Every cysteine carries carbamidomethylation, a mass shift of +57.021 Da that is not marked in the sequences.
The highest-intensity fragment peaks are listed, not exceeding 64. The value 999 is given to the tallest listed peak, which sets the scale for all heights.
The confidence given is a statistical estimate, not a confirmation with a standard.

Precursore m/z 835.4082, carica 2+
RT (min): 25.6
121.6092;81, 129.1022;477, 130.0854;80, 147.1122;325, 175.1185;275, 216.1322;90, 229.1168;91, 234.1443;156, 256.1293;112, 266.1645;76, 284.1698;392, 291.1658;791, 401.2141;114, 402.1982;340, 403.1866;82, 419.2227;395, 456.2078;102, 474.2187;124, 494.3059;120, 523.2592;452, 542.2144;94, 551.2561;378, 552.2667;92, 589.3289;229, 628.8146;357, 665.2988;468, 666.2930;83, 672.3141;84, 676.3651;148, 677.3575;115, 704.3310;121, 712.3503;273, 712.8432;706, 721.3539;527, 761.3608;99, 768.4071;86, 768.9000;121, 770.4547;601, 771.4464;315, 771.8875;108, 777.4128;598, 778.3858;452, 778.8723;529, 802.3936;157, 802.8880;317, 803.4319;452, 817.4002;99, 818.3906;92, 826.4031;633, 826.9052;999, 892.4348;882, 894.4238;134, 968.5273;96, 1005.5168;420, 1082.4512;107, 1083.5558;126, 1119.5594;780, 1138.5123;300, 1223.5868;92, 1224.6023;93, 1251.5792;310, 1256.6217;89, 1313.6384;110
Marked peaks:
147.1122  y1
234.1443  y2
291.1658  y3
419.2227  y4
589.3289  y6
676.3651  y7
777.4128  y8
892.4348  y9
1005.5168  y10
1119.5594  y11
1256.6217  y12
628.8146  y12++
1313.6384  y13
721.3539  y14++
778.8723  y15++
229.1168  b2
551.2561  b5
665.2988  b6
778.3858  b7
1138.5123  b11
1251.5792  b12
129.1022  y1-H2O
130.0854  y1-NH3
216.1322  y2-H2O
401.2141  y4-H2O
402.1982  y4-NH3
712.3503  y14-H2O++
712.8432  y14-NH3++
761.3608  b7-NH3
523.2592  a5
826.4031  precursor-H2O++
826.9052  precursor-NH3++
Call: IDQGHNIDTSGIQGSK
Match confidence: confident
Modified residues: none
Chemical formula: C68H112N22O27
Theoretical neutral mass: 1668.8067 Da
Precursor error: -2.9 ppm
Bond coverage: 15 of 15
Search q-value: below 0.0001
Protein's organism: Nasonia vitripennis
Neutral mass: 1668.802 Da
Residues the ladder does not order: none
Probable second peptide in the scan: SSVEAIDKAM(ox)QPIHK/2 at m/z 835.43, with y2 284.1698, b5 474.2187, y4 494.3059, y8 968.5273, y9 1083.5558

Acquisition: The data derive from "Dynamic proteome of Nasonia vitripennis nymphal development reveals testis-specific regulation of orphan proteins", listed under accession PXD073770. The sample originates from Nasonia vitripennis. Proteins were proteolysed with trypsin. Which instrument? Q Exactive HF.